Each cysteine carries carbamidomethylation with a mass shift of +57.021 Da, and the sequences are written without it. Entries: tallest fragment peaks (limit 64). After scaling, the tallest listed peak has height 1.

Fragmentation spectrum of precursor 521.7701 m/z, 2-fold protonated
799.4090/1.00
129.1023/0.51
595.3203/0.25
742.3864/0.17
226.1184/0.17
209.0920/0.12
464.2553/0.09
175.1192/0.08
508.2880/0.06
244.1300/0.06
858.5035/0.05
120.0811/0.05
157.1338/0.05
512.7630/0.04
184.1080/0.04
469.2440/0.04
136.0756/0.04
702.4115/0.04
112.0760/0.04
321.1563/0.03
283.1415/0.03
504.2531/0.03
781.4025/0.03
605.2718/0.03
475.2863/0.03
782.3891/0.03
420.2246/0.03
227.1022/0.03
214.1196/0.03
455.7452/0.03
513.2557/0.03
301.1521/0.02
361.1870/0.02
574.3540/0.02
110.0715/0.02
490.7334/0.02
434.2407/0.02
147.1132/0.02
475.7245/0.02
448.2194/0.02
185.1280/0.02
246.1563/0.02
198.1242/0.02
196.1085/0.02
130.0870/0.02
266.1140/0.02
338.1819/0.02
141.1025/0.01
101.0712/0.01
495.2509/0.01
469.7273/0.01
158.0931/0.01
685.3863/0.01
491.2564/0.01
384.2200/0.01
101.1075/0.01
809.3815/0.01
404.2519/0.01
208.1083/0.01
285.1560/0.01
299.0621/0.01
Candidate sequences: {"DKGFSGLYR": "99%"}
Molecular formula: C47H71N13O14; Monoisotopic mass: 1041.5243 Da; Precursor mass error: +1.2 ppm; Explained intensity: 63%; Backbone bonds with an ion: 7 of 8; Taxon: Saccharomyces cerevisiae; Precursor neutral mass: 1041.526 Da; Stretches of unproven order: G6-L7
Annotated peaks:
imm(K) 101.1075
imm(F) 120.0811
imm(Y) 136.0756
y1-NH3 158.0931
y1 175.1192
b2-H2O 226.1184
b2-NH3 227.1022
b2 244.1300
b3-H2O 283.1415
b3 301.1521
y2-NH3 321.1563
y2 338.1819
a4 420.2246
y3-NH3 434.2407
b4 448.2194
y8-NH3++ 455.7452
y8++ 464.2553
y4-NH3 491.2564
y4 508.2880
precursor-H2O++ 512.7630
precursor-NH3++ 513.2557
y5 595.3203
y6 742.3864
y7-H2O 781.4025
y7-NH3 782.3891
y7 799.4090

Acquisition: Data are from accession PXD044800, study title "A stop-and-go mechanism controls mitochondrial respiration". Sample species: Saccharomyces cerevisiae. Conditions of this sample: material: mitochondria. Digest: trypsin. Instrument of acquisition: Orbitrap Exploris 480.